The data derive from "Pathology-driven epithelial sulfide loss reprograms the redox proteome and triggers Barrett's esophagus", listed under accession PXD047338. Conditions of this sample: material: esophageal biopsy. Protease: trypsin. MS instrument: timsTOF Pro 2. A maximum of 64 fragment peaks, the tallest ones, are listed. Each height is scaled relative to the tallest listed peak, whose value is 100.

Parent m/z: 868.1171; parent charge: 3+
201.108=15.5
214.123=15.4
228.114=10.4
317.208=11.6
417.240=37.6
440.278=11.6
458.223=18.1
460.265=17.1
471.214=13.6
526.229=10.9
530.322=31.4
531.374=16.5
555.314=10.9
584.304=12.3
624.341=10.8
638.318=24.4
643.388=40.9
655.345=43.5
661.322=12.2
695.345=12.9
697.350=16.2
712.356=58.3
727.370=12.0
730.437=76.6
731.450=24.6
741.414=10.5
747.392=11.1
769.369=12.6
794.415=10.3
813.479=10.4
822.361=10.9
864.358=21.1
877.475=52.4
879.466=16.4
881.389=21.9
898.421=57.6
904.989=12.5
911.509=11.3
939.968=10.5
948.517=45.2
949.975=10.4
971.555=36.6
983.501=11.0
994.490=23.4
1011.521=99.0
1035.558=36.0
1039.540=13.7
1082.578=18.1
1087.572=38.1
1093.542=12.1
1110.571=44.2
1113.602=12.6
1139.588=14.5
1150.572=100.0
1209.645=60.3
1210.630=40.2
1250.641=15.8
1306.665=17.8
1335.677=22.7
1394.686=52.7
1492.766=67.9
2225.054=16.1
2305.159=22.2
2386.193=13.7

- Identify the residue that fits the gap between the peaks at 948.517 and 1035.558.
  Gap of 87.041 observed, consistent with residue mass 87.032 for serine (S).

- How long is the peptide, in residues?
  26 residues long.

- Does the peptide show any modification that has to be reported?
  Yes, it is modified: oxidation on M19.

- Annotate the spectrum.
  417.240 → y4
530.322 → y5
730.437 → y7
877.475 → y8
948.517 → y9
1035.558 → y10
1150.572 → y11
1306.665 → y13
697.350 → y14(2+)
1492.766 → y15
655.345 → b6
712.356 → b7
769.369 → b8
898.421 → b9
1011.521 → b10
1110.571 → b11
1209.645 → b12
813.479 → y8-CH4SO
638.318 → b6-NH3
695.345 → b7-NH3
881.389 → b9-NH3
994.490 → b10-NH3
1093.542 → b11-NH3
1335.677 → b14-H2O
1082.578 → a11
471.214 → internal EVQN

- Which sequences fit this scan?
  1. AEVQNLGGELVVSGVDSAM[Oxidation]SLIQAAK (firm)

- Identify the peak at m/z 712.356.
  It is b7 at m/z 712.356: the first 7 residues (AEVQNLG), charge 1+.